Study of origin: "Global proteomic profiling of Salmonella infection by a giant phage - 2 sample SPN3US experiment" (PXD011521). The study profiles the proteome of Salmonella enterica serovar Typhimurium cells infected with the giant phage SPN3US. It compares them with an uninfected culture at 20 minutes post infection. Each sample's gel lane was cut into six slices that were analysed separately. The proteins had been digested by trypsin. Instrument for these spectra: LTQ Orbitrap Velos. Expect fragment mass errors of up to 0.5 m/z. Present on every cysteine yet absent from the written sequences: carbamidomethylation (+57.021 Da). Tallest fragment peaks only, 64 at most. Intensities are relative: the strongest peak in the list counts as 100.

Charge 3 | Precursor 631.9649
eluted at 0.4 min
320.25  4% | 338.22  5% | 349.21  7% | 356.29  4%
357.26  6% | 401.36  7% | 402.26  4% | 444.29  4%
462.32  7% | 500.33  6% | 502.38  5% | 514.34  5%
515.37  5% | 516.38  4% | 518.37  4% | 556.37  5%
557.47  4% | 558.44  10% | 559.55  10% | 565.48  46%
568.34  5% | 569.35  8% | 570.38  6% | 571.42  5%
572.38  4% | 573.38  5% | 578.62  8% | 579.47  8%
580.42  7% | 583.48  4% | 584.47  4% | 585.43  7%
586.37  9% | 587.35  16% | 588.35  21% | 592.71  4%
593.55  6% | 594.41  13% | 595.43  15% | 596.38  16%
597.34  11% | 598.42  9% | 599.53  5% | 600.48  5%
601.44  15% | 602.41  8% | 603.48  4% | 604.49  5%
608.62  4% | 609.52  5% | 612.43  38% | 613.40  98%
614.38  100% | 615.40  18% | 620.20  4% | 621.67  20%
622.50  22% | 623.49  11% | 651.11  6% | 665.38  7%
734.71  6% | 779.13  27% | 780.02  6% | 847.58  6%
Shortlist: {"SLHAQNQPTDHAYAGQR": "90%"}
Chemical formula: C79H120N28O27
Matched intensity: 30%
Neutral mass: 1892.873 Da
Order not shown by the fragments: S1-L2, A4-N6, P8-H11, Y13-R17
Peak assignments:
b3: 338.22
y10²⁺: 558.44
y15³⁺: 565.48
y5: 594.41
y11-H2O²⁺: 613.40
y11²⁺: 622.50
y6: 665.38
y14²⁺ or b7: 779.13